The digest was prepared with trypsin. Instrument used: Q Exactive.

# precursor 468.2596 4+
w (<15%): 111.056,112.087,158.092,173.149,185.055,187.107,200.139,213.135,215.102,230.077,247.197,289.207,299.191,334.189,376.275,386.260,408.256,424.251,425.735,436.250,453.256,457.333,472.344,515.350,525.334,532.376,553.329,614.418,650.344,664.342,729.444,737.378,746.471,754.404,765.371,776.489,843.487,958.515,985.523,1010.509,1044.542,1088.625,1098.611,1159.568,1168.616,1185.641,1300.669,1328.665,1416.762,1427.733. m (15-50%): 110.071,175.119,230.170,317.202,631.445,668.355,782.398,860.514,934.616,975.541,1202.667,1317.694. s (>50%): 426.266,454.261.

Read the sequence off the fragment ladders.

The precursor has m/z 468.2596 and charge 4+, which gives a neutral mass of 1869.009 Da.

y ions: C-terminus first, starting mass water plus a proton (19.018):
y1 175.119: +156.101 = R
y2 532.376: +357.257 = K(+229.16)
y3 631.445: +99.069 = V
y4 746.471: +115.026 = D
y5 860.514: +114.043 = N
y6 975.541: +115.027 = D
y7 1088.625: +113.084 = L/I
y8 1202.667: +114.042 = N
y9 1317.694: +115.027 = D
y10 1416.762: +99.068 = V
From the final y ion to the whole peptide (MH+): 453.25 = tentatively H + S, after taking off the terminal +229.16, order unknown

b ladder, read from the N-terminal end, beginning with a proton (1.007):
b1 317.202: +316.195 = S with the terminal +229.16
b2 454.261: +137.059 = H
b3 553.329: +99.068 = V
b4 668.355: +115.026 = D
b5 782.398: +114.043 = N
b7 1010.509: +228.111 = tentatively D + L/I, or E + V, or M + P, order unknown

With a calculated mass of 1869.011 Da, [TMT6plex]-SHVDNIDNDVK[TMT6plex]R is the matched peptide. The steps do not tell L from I, so the letters chosen there are not shown by the ladders.

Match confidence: secure, 99%
Annotated peaks:
110.071  immonium H
112.087  immonium R-17
158.092  y1-17
175.119  y1
187.107  int VD-28
215.102  int VD
230.077  int DN
230.170  whole tag
289.207  a1
317.202  b1
426.266  a2
436.250  b2-18
454.261  b2
457.333  int VK[TMT6plex]
515.350  y2-17
525.334  a3
532.376  y2
553.329  b3
614.418  y3-17
631.445  y3
650.344  b4-18
668.355  b4
729.444  y4-17
746.471  y4
754.404  a5
765.371  b5-17
782.398  b5
843.487  y5-17
860.514  y5
958.515  y6-17
975.541  y6
1010.509  b7
1088.625  y7
1185.641  y8-17
1202.667  y8
1300.669  y9-17
1317.694  y9
1416.762  y10